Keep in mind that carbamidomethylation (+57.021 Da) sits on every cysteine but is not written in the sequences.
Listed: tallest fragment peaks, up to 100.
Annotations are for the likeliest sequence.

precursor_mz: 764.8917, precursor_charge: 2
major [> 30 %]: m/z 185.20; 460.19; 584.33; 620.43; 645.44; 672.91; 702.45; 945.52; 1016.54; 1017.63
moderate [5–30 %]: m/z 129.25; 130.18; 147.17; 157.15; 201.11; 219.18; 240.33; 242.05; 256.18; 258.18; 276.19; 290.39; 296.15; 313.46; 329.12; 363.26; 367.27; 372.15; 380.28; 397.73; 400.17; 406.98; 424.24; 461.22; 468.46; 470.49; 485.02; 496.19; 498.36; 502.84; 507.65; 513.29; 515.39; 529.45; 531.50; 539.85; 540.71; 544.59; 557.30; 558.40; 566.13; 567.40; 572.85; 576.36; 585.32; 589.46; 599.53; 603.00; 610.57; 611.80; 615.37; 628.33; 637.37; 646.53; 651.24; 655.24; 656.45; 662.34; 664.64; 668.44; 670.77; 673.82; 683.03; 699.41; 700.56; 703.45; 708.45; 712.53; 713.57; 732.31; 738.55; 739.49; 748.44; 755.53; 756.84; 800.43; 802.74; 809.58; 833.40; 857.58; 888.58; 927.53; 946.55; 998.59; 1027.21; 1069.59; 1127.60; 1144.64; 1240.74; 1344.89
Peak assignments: y1 +K (147.17), y2 +E (276.19), y3 +S (363.26), y4 +P (460.19), y6 +GK (645.44), y7 +G (702.45), y8 +W (888.58), y9 +G (945.52), y10 +A (1016.54), y11 +Q (1144.64), y11++ (572.85), y12++ +E (637.37), y13++ +A (672.91), y14++ +A (708.45), b2 +LA (185.20), b3 +A (256.18), b5 +EQ (513.29), b6 +A (584.33), b11 (1069.59), y2-H2O (258.18), y9-H2O (927.53), y11-NH3 (1127.60), b4-H2O (367.27), b5-NH3 (496.19), b6-NH3 (567.40), a2 (157.15), y6-NH3 or y12-H2O++ (628.33), y4 isotope (461.22), y6 isotope (646.53), y7 isotope (703.45), y9 isotope (946.55), y10 isotope (1017.63)
Leading candidate: LAAEQAGWGGKPSEK [confident, 99%]
Modified residues: none
Molecular formula: C67H105N19O22
Calculated mass: 1527.7682 Da
Matched intensity: 51%
Bond coverage: 13 of 14
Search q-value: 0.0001
Measured neutral mass: 1527.769 Da
Order not shown by the fragments: G10-K11

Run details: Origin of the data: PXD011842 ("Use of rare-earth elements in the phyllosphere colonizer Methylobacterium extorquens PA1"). Organism: Methylorubrum extorquens PA1. Conditions of this sample: strain: PA1; material: bacterial cells; setting: in planta (Arabidopsis thaliana phyllosphere). Protease used: trypsin. Instrument = Orbitrap Fusion; fragmentation = HCD. Fragment masses are of low resolution, good to about 0.5 m/z.